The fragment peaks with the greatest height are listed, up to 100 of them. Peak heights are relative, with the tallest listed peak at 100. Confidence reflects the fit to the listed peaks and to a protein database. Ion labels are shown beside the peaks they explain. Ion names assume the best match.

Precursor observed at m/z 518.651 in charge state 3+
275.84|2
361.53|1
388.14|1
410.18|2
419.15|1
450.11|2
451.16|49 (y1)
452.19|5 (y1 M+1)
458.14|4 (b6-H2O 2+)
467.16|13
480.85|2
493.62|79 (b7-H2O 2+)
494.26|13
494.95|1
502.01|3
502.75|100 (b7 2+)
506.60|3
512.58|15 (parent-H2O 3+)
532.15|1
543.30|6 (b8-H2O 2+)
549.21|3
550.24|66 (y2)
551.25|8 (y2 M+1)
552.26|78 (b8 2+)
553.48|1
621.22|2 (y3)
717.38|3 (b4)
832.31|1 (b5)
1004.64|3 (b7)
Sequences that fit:
1. [TMTpro]-EGLIDTAVK[TMTpro] - very strong
Modified residues: a TMTpro tag on the N-terminus and a TMTpro tag on K9; Chemical formula: C57[13C]14H122N12[15N]4O21; Monoisotopic mass: 1552.9322 Da; Matched intensity: 89%; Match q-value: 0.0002; From protein: DNA-directed RNA polymerase II subunit RPB1 (Polr2a, P08775); Protein's organism: Mus musculus; Neutral mass: 1552.931 Da

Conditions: This one is from Mus musculus. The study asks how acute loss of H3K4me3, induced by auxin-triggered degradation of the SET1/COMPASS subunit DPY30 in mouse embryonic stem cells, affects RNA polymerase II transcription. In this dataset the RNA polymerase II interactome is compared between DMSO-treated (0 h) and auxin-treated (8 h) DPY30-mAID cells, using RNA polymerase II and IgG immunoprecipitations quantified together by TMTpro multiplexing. The sample: strain: E14 embryonic stem cells, DPY30-mAID; material: cells; extract: immunoprecipitate; mixed conditions: vehicle (DMSO) 0 h and auxin 8 h; anti-RNA polymerase II and IgG control pull-downs. Cleaved with trypsin. These are CID spectra acquired on Orbitrap Fusion Lumos. Fragments were measured at unit resolution, so match them within 0.5 m/z.